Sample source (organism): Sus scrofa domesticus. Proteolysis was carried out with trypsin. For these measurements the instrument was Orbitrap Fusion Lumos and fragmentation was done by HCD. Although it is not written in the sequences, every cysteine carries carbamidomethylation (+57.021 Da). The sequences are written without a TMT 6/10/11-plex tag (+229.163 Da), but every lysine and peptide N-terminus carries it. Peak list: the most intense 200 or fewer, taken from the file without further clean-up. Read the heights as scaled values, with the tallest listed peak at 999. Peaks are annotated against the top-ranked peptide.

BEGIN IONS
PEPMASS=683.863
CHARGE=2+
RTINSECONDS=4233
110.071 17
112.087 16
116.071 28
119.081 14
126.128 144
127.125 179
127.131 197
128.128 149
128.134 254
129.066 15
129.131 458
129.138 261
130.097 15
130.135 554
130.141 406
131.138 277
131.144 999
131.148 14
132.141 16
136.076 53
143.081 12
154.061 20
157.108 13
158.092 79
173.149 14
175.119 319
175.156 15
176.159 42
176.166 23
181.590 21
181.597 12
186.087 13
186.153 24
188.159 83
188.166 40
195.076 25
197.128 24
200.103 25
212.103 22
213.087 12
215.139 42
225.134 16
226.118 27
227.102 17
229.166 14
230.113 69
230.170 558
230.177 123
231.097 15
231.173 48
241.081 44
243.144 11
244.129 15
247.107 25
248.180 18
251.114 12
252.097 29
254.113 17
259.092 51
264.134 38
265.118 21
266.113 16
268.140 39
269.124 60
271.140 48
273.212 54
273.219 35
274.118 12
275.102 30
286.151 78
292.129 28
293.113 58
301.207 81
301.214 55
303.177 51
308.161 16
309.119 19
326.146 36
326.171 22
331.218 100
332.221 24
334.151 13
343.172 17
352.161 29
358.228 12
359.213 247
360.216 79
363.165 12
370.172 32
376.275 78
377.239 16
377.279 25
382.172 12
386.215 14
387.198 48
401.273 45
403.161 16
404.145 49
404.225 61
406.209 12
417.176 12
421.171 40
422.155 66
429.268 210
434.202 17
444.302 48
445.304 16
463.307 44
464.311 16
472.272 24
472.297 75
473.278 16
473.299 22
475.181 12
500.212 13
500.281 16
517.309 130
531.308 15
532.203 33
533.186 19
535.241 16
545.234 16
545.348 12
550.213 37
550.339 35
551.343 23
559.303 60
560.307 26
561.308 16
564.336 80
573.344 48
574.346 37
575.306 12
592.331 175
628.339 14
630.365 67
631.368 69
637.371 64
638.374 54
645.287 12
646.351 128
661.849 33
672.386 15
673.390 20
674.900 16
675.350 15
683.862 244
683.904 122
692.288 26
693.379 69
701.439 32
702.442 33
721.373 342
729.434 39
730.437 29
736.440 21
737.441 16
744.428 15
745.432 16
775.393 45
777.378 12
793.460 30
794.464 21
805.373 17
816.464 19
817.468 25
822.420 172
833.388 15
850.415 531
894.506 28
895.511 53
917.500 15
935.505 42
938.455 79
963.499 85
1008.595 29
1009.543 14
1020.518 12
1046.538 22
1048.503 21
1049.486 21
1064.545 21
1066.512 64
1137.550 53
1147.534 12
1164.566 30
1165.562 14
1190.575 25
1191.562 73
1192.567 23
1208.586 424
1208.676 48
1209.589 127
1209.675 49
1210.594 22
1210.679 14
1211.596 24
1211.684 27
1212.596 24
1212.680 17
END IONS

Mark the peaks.
175.119 -> y1; 303.177 -> y2; 404.225 -> y3; 517.309 -> y4; 646.351 -> y5; 775.393 -> y6; 938.455 -> y7; 1066.512 -> y8; 301.207 -> b1; 429.268 -> b2; 592.331 -> b3; 721.373 -> b4; 850.415 -> b5; 963.499 -> b6; 1064.545 -> b7; 157.108 -> y1-H2O; 158.092 -> y1-NH3; 286.151 -> y2-NH3; 386.215 -> y3-H2O; 387.198 -> y3-NH3; 500.281 -> y4-NH3; 628.339 -> y5-H2O; 1048.503 -> y8-H2O; 1049.486 -> y8-NH3; 575.306 -> b3-NH3; 833.388 -> b5-NH3; 1046.538 -> b7-H2O; 273.212 -> a1; 401.273 -> a2; 564.336 -> a3; 693.379 -> a4; 822.420 -> a5; 935.505 -> a6; 675.350 -> prec-NH3++; 683.862 -> prec++; 403.161 -> int(QYE-H2O); 404.145 -> int(YEE-H2O); 421.171 -> int(QYE); 422.155 -> int(YEE); 535.241 -> int(YEEI); 550.213 -> int(QYEE); 112.087 -> R-NH3 immonium; 136.076 -> Y immonium; 230.170 -> whole tag; 126.128 -> reporter ion; 127.125 -> reporter ion; 127.131 -> reporter ion; 128.128 -> reporter ion; 128.134 -> reporter ion; 129.131 -> reporter ion; 129.138 -> reporter ion; 130.135 -> reporter ion; 130.141 -> reporter ion; 131.138 -> reporter ion; 131.144 -> reporter ion; 131.148 -> reporter ion; 132.141 -> reporter ion isotope; 231.173 -> whole tag isotope

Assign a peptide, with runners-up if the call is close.
AQYEEITQR
How sure: 0.99
Likely also present: EITGVSSSK [z=2] - 376.275 -> y1; 463.307 -> y2; 472.297 -> b2; 550.339 -> y3; 573.344 -> b3; 630.365 -> b4; 637.371 -> y4; 729.434 -> b5; 736.440 -> y5; 793.460 -> y6; 816.464 -> b6; 894.506 -> y7